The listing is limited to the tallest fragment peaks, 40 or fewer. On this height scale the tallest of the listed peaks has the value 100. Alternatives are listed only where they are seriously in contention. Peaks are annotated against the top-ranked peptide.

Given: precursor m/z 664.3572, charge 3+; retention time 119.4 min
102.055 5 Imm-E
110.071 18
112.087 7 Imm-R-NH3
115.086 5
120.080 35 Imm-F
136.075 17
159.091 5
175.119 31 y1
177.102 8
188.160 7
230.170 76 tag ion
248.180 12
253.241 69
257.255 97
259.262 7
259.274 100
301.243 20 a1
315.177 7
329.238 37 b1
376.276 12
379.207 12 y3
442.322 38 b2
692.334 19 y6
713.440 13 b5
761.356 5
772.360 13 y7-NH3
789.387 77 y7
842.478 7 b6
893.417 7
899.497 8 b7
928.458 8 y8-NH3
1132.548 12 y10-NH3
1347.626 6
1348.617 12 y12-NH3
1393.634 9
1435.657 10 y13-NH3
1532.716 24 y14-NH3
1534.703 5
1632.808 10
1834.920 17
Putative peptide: [TMT6plex]-VIPSSEGFRPPSEGFR, 99%
PTMs: a TMT 6/10/11-plex tag on the N-terminus
Molecular formula: C87[13C]4H140N23[15N]O26
Explained intensity: 52%
Backbone bonds with an ion: 9 of 15
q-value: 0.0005
Protein: Epidermal growth factor receptor kinase substrate 8 (MGAL_10B049922, A0A8B6GL66)
Taxon: Mytilus galloprovincialis
Order taken from the database: P3-S5, F8-R9, P11-E13, G14-F15

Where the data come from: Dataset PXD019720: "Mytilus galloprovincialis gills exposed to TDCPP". Origin (species): Mytilus galloprovincialis. Sample details: run type: fraction series; material: gills; mixed conditions: control, solvent control (acetone) and TDCPP 10 µg/L at 7 and 28 days; extract: high pH reversed-phase peptide fraction; fraction: fraction 6. The proteins underwent trypsin digestion. Mass spectrometer: LTQ Orbitrap Elite.